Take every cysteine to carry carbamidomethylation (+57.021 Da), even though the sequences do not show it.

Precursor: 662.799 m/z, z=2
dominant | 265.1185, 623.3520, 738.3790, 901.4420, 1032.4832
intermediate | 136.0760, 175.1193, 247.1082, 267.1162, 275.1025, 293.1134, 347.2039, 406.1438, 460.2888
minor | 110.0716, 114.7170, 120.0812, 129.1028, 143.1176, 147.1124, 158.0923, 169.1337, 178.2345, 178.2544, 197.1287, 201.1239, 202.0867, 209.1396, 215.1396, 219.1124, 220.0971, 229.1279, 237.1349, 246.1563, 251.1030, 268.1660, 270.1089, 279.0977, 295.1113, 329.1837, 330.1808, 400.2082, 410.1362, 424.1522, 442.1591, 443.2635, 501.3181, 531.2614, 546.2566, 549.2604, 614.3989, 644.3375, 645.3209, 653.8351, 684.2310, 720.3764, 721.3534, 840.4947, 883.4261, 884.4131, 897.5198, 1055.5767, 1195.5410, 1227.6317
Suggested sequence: EYMYDYLTAR
Match probability: 99%
Precursor neutral mass: 1323.583 Da
Peak identities: 901.4420: y(7), 738.3790: y(6), 265.1185: a(2), 1032.4832: y(8), 623.3520: y(5), 136.0760: imm Y, 293.1134: b(2), 460.2888: y(4), 347.2039: y(3), 175.1193: y(1), 406.1438: b(3)-18, 267.1162: internal-YM-28, 275.1025: b(2)-18, 410.1362: internal-MYD, 246.1563: y(2), 279.0977: internal-YD, 295.1113: internal-YM, 251.1030: internal-YD-28, 330.1808: y(3)-17, 442.1591: internal-YDY, 197.1287: internal-LT-18, 883.4261: y(7)-18, 424.1522: b(3), 215.1396: internal-LT, 158.0923: y(1)-17, 684.2310: b(5)-18, 1195.5410: y(9), 884.4131: y(7)-17, 721.3534: y(6)-17, 229.1279: y(2)-17, 443.2635: y(4)-17
Probable co-eluting peptide: HVVTLIPGDGTGPELIAAAR/3 at m/z 663.04, with 237.1349: b(2), 501.3181: y(5), 614.3989: y(6), 840.4947: y(8), 897.5198: y(9), 1227.6317: y(13)

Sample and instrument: The sample was obtained from Moorella thermoacetica ATCC 39073. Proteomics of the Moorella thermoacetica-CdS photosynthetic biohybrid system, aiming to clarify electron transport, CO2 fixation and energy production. Enzyme used for proteolysis: trypsin. Which instrument and fragmentation? Orbitrap Fusion Lumos and HCD.